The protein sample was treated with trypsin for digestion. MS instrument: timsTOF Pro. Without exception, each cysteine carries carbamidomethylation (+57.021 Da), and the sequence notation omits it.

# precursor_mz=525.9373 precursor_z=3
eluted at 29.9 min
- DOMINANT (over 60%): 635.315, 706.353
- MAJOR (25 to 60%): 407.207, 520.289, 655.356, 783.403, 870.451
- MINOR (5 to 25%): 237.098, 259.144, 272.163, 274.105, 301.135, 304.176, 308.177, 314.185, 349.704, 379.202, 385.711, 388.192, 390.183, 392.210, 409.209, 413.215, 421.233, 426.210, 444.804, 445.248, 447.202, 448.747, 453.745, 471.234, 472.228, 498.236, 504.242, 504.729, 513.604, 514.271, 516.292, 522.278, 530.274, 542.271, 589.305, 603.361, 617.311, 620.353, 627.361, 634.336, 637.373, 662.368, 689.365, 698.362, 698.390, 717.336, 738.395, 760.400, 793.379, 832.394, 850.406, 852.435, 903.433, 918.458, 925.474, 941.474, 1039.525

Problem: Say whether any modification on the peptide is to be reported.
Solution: Yes, it is modified: deamidation on N11.

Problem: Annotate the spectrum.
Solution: 259.14 is y2-NH3, 388.19 is y7-H2O^2+, 390.18 is y3-NH3, 392.21 is b8^2+, 407.21 is y3, 471.23 is b4, 520.29 is y4, 542.27 is b5, 617.31 is y5-H2O, 627.36 is a6, 635.32 is y5, 655.36 is b6, 698.36 is y14-NH3^2+, 706.35 is y6, 783.40 is b8, 793.38 is y7, 832.39 is y8-H2O, 850.41 is y8, 852.44 is b9-H2O, 870.45 is b9, 903.43 is y9-H2O, 941.47 is b10

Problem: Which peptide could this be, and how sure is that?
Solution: YGLHAIAGSAN[+0.9840]IMTR
Confidence: 99%

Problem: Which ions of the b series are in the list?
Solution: b4, b5, b6, b8, b9 and b10.

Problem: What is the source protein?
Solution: TonB-dependent receptor (CCNA_01859, A0A0H3C8C8), residues 155 to 169.

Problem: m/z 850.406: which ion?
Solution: m/z: 850.406 | Ion: y8 | Description: the last 8 residues (GSANIMTR), charge 1+

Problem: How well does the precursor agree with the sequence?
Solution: The calculated m/z is 525.9364, so the error is +1.6 ppm.